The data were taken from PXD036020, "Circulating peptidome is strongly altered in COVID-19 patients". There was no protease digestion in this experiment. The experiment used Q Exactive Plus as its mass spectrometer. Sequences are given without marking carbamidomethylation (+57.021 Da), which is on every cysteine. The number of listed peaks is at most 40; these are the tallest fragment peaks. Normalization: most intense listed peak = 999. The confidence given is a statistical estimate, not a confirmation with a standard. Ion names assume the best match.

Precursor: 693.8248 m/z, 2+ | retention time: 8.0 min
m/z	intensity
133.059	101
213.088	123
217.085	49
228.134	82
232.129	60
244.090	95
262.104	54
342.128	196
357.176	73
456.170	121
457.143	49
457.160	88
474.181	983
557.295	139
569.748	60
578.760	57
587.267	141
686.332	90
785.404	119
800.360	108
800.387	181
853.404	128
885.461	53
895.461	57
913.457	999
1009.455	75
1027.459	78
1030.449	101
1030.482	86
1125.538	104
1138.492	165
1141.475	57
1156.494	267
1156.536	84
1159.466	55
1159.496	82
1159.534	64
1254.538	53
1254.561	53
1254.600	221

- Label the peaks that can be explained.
  y1: 133.059
internal-PD: 213.088
b3: 228.134
y2-H2O: 244.090
y2: 262.104
internal-PDE: 342.128
b4: 357.176
y4-H2O: 456.170
y4-NH3: 457.160
y4: 474.181
y5: 587.267
b8: 800.387
a9: 885.461
b9-H2O: 895.461
b9: 913.457
y9: 1030.482
b11: 1125.538
y10: 1159.496
b12: 1254.600

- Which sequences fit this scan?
  * GAVEGKEELPDEN (prob. 0.99)

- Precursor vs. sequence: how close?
  The error is +2.9 ppm relative to the theoretical m/z of 693.8228.

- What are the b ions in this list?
  b3, b4, b8, b9, b11 and b12.

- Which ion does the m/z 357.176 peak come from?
  The ion b4 accounts for m/z 357.176: the first 4 residues (GAVE), charge 1+.